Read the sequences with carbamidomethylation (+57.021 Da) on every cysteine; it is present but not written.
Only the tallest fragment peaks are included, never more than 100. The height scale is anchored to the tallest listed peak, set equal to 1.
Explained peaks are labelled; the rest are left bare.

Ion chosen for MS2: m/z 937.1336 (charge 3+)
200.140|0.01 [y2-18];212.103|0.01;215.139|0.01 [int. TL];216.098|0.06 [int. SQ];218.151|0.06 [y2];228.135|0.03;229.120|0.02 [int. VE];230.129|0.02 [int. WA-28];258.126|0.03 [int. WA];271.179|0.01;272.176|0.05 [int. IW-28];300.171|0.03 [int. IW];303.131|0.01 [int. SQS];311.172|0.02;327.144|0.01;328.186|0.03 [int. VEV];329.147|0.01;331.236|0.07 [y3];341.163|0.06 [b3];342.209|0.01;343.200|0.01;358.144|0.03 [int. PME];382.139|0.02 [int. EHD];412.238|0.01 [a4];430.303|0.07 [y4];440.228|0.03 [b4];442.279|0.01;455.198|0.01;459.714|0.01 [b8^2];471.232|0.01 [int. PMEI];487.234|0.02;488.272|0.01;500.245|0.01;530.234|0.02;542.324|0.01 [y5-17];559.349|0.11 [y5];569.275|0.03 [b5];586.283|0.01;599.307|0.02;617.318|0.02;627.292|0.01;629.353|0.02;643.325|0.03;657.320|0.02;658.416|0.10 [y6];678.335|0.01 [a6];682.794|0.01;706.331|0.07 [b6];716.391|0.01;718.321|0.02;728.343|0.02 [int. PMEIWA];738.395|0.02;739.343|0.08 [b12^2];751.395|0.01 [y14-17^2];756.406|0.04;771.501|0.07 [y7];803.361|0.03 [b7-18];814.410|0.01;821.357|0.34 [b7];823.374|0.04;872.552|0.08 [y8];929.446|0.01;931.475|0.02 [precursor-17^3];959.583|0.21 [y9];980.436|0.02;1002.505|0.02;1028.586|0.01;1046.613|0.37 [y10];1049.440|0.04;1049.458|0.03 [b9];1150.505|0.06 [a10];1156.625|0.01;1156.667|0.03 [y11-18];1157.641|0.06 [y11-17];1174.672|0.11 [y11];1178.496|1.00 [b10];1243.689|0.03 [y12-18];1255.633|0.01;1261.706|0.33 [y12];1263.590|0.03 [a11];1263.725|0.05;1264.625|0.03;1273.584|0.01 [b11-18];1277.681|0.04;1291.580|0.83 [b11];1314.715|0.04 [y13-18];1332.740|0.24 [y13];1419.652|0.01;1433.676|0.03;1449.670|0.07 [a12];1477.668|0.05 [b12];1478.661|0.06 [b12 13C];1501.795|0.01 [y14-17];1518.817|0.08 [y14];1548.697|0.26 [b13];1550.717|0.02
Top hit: PGWVEHDPMEIWASQSSTLVEVLAK
Estimated confidence: 99%
Formula: C127H193N31O39S | Calculated monoisotopic mass: 2808.3793 Da | Precursor error: -0.1 ppm | Backbone bonds with an ion: 21 of 24 | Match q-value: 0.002 | Source protein: Glycerol kinase (glpK, A0ABD0BJI0) | Position in protein: 43-67 | Taxon: Enterobacter cloacae | Residues whose order the peaks leave open: P1-W3, A24-K25

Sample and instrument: Taxonomy: Enterobacter cloacae. Sample conditions: strain: ATCC 23355; material: cell lysate; extract: streptavidin enrichment of click-labelled proteins. Digest: trypsin. The instrument in this experiment was Q Exactive Plus. Peaks come from MaxQuant's processed lists, in which most multiply charged fragments are given as 1+.